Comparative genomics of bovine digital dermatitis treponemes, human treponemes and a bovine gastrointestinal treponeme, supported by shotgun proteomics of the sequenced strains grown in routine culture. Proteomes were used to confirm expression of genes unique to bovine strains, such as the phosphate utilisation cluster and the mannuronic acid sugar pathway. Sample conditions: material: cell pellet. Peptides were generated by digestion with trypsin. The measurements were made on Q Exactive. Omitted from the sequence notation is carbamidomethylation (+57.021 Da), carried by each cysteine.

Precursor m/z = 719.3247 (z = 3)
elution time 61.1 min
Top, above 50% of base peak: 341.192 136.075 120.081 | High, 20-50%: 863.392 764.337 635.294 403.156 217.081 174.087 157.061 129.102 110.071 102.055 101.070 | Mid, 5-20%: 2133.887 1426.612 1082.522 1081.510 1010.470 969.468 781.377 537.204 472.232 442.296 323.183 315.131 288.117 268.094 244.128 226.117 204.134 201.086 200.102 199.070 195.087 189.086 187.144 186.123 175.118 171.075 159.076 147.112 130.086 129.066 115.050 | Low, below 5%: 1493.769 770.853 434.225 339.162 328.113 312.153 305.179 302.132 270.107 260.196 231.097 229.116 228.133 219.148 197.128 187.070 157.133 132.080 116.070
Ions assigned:
147.11  y1 +K
204.13  y2 +G
341.19  y3 +H
472.23  y4 +M
635.29  y5 +Y
764.34  y6 +E
1010.47  y8 +FV
1081.51  y9 +A
129.10  y1-H2O
130.09  y1-NH3
186.12  y2-H2O
323.18  y3-H2O
174.09  a2
159.08  DA-CO internal
171.08  ST-H2O internal
187.07  DA internal
189.09  ST internal
195.09  HG internal
199.07  TD-H2O internal
200.10  AQ internal
201.09  EA internal
217.08  TD internal
229.12  LD internal
231.10  TE internal
270.11  TDA-H2O internal
288.12  TDA internal
302.13  TEA internal
315.13  DAQ internal
101.07  Imm-Q
102.06  Imm-E
110.07  Imm-H
120.08  Imm-F
136.08  Imm-Y
1082.52  y9 iso1
Best match: NSTDAQLDTEAFVEYMHGK
Est. probability: 99%
Molecular formula: C92H138N24O34S | Intensity explained: 75% | Bonds covered: 8 of 18 | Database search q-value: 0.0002 | Observed mass: 2154.952 Da